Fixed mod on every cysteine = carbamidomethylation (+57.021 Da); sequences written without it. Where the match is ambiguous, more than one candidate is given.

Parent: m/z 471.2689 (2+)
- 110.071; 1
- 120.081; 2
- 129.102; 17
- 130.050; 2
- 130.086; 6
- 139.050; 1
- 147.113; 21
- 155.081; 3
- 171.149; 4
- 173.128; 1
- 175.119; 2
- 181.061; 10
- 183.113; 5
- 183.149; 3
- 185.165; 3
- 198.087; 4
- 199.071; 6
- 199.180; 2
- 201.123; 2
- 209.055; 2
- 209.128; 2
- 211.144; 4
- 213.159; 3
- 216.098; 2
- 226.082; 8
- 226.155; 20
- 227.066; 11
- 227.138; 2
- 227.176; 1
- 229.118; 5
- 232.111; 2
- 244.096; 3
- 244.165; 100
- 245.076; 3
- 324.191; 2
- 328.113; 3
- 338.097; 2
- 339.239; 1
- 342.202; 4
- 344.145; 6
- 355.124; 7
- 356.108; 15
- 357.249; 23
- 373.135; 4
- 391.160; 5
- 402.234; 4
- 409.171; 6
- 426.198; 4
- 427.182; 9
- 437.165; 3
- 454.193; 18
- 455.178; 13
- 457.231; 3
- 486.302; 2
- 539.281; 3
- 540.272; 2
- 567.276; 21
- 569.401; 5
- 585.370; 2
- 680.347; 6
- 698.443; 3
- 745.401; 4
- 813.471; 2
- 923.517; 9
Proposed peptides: {"QDEVILPK": "99%"}
Chemical formula: C42H72N10O14; Theoretical neutral mass: 940.5229 Da; Backbone bonds with an ion: 6 of 7; Precursor neutral mass: 940.523 Da
Assigned peaks:
- y1-H2O, 129.102
- y1-NH3, 130.086
- y1, 147.113
- int LP-CO, 183.149
- int VI-CO, 185.165
- int IL-CO, 199.180
- int EV-CO, 201.123
- int LP, 211.144
- int VI, 213.159
- a2, 216.098
- b2-H2O, 226.082
- y2-H2O, 226.155
- b2-NH3, 227.066
- y2-NH3, 227.138
- int IL, 227.176
- int EV, 229.118
- b2, 244.096
- y2, 244.165
- int DE, 245.076
- int EVI-H2O, 324.191
- y3-H2O, 339.239
- int EVI, 342.202
- int DEV, 344.145
- b3-H2O, 355.124
- b3-NH3, 356.108
- y3, 357.249
- b3, 373.135
- b4-H2O, 454.193
- b4-NH3, 455.178
- int DEVI, 457.231
- b5-H2O, 567.276
- y5, 569.401
- y6, 698.443
- y7, 813.471

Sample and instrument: The study covers Spodoptera frugiperda and Trichoplusia ni. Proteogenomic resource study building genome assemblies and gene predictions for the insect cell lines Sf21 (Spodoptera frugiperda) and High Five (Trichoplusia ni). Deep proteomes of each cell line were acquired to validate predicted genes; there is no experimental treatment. The sample was digested using trypsin. Multiply charged fragments may be listed at their singly charged m/z, since the data were charge-deconvoluted.